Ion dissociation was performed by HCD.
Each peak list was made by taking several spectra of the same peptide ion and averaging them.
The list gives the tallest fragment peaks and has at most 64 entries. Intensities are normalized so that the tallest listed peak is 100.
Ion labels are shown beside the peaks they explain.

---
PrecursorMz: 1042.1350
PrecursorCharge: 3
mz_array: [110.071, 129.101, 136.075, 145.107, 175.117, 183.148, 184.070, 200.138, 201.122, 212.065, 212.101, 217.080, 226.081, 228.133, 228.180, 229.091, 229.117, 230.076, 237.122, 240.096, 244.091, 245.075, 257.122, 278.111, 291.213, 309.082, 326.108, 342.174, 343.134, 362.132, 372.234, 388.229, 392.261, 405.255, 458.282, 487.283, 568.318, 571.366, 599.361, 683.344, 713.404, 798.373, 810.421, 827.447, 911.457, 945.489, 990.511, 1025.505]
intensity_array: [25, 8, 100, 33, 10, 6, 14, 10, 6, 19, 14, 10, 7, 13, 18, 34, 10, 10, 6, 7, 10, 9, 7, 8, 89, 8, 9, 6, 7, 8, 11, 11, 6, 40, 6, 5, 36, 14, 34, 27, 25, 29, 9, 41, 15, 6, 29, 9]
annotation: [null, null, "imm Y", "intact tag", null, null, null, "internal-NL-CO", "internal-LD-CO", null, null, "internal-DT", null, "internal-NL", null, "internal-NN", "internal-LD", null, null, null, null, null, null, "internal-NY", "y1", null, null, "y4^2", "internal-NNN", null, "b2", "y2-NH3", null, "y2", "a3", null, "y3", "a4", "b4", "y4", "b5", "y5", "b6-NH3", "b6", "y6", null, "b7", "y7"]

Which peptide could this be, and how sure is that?
[iTRAQ4plex]-LNNLNNYYDTC[Carbamidomethyl]NNNNNNLDDYNK[iTRAQ4plex]
Estimated confidence: 0.99

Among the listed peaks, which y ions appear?
y1, y2, y3, y4, y5, y6 and y7.